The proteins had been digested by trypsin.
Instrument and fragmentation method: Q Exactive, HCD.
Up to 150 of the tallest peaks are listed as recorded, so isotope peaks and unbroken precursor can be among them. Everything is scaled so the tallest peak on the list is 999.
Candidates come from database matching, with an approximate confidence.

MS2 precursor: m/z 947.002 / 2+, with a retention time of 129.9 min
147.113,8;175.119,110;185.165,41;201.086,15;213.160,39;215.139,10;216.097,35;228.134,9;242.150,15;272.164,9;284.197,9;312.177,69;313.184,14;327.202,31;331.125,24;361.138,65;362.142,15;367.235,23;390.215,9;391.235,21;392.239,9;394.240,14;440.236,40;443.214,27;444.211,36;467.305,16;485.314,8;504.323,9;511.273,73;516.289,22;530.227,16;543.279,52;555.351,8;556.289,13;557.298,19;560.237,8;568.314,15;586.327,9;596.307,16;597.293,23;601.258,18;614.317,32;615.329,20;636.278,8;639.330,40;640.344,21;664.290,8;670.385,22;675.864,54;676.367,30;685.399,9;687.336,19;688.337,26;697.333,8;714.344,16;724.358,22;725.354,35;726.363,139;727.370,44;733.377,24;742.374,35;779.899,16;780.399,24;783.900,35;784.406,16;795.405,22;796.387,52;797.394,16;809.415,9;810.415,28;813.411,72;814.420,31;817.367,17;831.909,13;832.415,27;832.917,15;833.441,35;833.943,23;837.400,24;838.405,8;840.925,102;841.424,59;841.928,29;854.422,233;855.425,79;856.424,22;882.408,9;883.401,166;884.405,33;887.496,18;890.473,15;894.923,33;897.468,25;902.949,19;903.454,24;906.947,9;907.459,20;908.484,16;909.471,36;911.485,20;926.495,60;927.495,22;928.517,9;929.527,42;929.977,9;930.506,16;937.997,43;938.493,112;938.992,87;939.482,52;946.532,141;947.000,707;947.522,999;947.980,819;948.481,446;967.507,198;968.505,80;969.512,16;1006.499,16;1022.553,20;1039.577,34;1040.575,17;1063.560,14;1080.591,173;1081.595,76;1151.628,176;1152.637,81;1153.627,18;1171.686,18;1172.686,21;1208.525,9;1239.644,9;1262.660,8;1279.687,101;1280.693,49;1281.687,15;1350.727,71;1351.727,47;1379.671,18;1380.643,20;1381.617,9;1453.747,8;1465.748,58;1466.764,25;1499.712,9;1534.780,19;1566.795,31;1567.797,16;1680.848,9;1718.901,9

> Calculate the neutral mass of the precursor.
It comes to 1891.989 Da, via (m/z − 1.00728) × 2.

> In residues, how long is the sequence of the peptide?
Residue count: 17.

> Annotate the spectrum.
175.12 y1+; 185.17 a2+; 213.16 b2+; 216.10 int NT; 228.13 int LN; 242.15 int IQ; 312.18 y2+; 313.18 y2+ 13C; 327.20 b3+; 331.13 int NTD; 440.24 y3+; 444.21 int LNTD; 511.27 y4+; 543.28 b5+; 596.31 b6-H2O+; 597.29 b6-NH3+; 614.32 b6+; 639.33 y5+; 640.34 y11++; 675.86 y12++; 676.37 y12++ 13C; 724.36 b7-H2O+; 726.36 y6+; 727.37 y6+ 13C; 733.38 y13++; 742.37 b7+; 783.90 y14++; 784.41 y14++ 13C; 795.41 b8-H2O+; 796.39 b8-NH3+; 797.39 b8-NH3+ 13C; 813.41 b8+; 814.42 b8+ 13C; 832.42 y15-NH3++; 832.92 y15-NH3++ 13C; 837.40 y7-NH3+; 838.41 y7-NH3+ 13C; 840.93 y15++; 841.42 y15++ 13C; 841.93 y15++ 13C2; 854.42 y7+; 855.43 y7+ 13C; 856.42 y7+ 13C2; 897.47 y16++; 908.48 b9-H2O+; 909.47 b9-NH3+; 926.50 b9+; 927.50 b9+ 13C; 938.00 precursor-H2O++; 938.49 precursor-NH3++; 938.99 precursor-NH3++ 13C; 947.00 precursor++; 967.51 y8+; 968.51 y8+ 13C; 969.51 y8+ 13C2; 1022.55 b10-NH3+; 1039.58 b10+; 1040.58 b10+ 13C; 1063.56 y9-NH3+; 1080.59 y9+; 1081.60 y9+ 13C; 1151.63 y10+; 1152.64 y10+ 13C; 1262.66 y11-NH3+; 1279.69 y11+; 1280.69 y11+ 13C; 1281.69 y11+ 13C2; 1350.73 y12+; 1351.73 y12+ 13C; 1465.75 y13+; 1566.80 y14+; 1567.80 y14+ 13C; 1680.85 y15+

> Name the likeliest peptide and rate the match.
1. VLNTDAQALIQSQAQHR | firm

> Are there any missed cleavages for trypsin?
None.

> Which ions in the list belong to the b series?
b2, b3, b5, b6, b7, b8, b9 and b10.

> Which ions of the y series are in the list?
y1, y2, y3, y4, y5, y6, y7, y8, y9, y10, y11, y12, y13, y14, y15 and y16.